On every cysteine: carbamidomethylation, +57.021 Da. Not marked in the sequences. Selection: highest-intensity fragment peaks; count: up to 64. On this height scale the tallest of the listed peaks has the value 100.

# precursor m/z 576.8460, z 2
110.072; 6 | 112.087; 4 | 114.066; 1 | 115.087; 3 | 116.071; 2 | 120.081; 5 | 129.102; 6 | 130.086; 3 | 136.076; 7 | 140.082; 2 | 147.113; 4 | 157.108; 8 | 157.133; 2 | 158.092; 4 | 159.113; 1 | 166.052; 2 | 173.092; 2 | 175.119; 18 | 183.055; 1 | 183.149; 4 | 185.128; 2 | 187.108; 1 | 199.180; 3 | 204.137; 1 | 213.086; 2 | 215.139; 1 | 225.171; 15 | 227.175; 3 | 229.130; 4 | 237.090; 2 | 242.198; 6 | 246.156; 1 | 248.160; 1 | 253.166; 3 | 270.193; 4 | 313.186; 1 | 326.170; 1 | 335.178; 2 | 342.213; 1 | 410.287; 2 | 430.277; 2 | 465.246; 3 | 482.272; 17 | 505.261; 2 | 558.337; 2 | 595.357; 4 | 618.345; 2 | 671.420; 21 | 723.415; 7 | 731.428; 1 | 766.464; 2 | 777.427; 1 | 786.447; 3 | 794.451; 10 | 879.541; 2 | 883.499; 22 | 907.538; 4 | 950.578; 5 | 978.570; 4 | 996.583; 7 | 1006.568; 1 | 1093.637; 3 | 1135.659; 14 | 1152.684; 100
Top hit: RIPDLQALAR
Conf.: 99%
Modified residues: none
Error: -0.0 ppm
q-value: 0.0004
Interpreted peaks: 1152.684: precursor, 883.499: y8, 671.420: y6, 175.119: y1, 482.272: b4, 794.451: b7, 157.108: y1-H2O, 723.415: b6, 996.583: y9, 242.198: a2, 950.578: a9, 978.570: b9, 270.193: b2, 907.538: b8, 158.092: y1-NH3, 112.087: imm(R-NH3), 229.130: y2-NH3, 595.357: b5, 253.166: b2-NH3, 786.447: y7, 465.246: b4-NH3, 879.541: a8, 430.277: y4, 558.337: y5, 313.186: internal LQA, 777.427: b7-NH3, 246.156: y2, 342.213: y3-NH3, 326.170: internal IPD

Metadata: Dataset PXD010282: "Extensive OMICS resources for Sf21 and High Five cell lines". Organisms in this study: Spodoptera frugiperda and Trichoplusia ni. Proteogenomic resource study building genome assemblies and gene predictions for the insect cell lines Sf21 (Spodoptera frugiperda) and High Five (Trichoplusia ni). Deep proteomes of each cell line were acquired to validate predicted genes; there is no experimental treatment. Proteolytic enzyme: trypsin. Fragment m/z values are singly charged equivalents where a charge could be assigned, and as recorded otherwise.